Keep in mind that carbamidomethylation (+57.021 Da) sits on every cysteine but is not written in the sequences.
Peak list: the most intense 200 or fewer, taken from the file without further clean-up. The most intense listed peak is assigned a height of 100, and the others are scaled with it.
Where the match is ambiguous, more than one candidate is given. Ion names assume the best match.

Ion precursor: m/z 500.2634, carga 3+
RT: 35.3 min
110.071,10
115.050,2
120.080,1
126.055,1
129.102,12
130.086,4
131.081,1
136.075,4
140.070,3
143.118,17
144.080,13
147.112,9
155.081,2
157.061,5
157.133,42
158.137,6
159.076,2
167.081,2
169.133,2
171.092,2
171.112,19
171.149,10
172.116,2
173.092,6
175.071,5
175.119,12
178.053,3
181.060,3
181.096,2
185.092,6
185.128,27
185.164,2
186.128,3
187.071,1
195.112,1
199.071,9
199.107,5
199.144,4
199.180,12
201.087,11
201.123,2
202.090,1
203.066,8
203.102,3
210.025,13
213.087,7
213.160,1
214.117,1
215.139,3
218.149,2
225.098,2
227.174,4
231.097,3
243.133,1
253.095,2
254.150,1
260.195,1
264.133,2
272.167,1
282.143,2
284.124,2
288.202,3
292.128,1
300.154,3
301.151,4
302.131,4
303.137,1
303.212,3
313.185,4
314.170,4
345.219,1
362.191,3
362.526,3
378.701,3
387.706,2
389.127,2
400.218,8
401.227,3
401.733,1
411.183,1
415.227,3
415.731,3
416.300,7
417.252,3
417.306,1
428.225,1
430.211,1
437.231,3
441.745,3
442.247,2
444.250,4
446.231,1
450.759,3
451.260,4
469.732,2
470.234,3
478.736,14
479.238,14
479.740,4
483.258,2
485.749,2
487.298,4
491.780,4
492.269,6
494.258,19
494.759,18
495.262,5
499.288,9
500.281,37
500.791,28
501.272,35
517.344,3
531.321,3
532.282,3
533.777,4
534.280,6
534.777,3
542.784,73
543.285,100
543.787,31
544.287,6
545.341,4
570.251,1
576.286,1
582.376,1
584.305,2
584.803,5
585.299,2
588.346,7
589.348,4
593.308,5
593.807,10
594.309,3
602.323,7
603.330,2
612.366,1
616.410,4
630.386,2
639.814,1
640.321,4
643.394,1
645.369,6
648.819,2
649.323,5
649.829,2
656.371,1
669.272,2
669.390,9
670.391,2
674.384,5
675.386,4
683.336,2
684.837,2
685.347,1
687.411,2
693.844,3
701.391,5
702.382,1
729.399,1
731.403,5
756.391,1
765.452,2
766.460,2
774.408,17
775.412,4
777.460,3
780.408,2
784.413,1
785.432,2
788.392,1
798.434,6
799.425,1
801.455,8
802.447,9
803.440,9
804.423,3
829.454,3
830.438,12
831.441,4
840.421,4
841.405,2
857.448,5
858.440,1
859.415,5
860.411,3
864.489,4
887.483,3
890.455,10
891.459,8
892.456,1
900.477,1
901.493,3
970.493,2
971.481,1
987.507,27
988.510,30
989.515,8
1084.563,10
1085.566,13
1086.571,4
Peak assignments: 129.102 = y_1-18 | 130.086 = y_1-17 | 147.112 = y_1 | 157.133 = a_2 | 158.137 = a_2+i | 185.128 = b_2 | 264.133 = int PPS-18 | 282.143 = int PPS | 303.212 = y_2 | 314.170 = b_3 | 416.300 = y_3 | 417.306 = y_3+i | 485.749 = y_8-17(2+) | 494.258 = y_8(2+) | 494.759 = y_8(2+)+i | 495.262 = y_8(2+)+2i | 533.777 = y_9-18(2+) | 542.784 = y_9(2+) | 545.341 = y_4 | 584.305 = y_10-18(2+) | 593.308 = y_10(2+) | 648.819 = y_11-18(2+) | 649.323 = y_11-17(2+) | 649.829 = y_11-17(2+)+i | 656.371 = y_5-18 | 669.272 = int PPSEEE | 674.384 = y_5 | 675.386 = y_5+i | 684.837 = y_12-17(2+) | 890.455 = y_7 | 891.459 = y_7+i | 892.456 = y_7+2i | 970.493 = y_8-17 | 987.507 = y_8 | 988.510 = y_8+i | 989.515 = y_8+2i | 1084.563 = y_9 | 1085.566 = y_9+i | 1086.571 = y_9+2i
Candidate: LAETPPSEEELRK (confidence 0.99)
Elemental formula: C64H107N17O24; Calculated mass: 1497.7675 Da; Mass error: +0.6 ppm; Bonds covered: 10 of 12; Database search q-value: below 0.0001; Residues whose order the peaks leave open: L1-A2, S7-E8
Likely also present: AVEVDAAVAR, charge 2, m/z 500.77; its peaks: 171.112 = b_2 | 175.119 = y_1 | 300.154 = b_3 | 487.298 = y_5 | 602.323 = y_6 | 701.391 = y_7 | 830.438 = y_8

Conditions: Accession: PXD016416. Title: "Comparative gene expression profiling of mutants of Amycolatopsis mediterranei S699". In terms of species, the sample is from Amycolatopsis mediterranei S699. Digested with trypsin. The spectra were recorded on Q Exactive.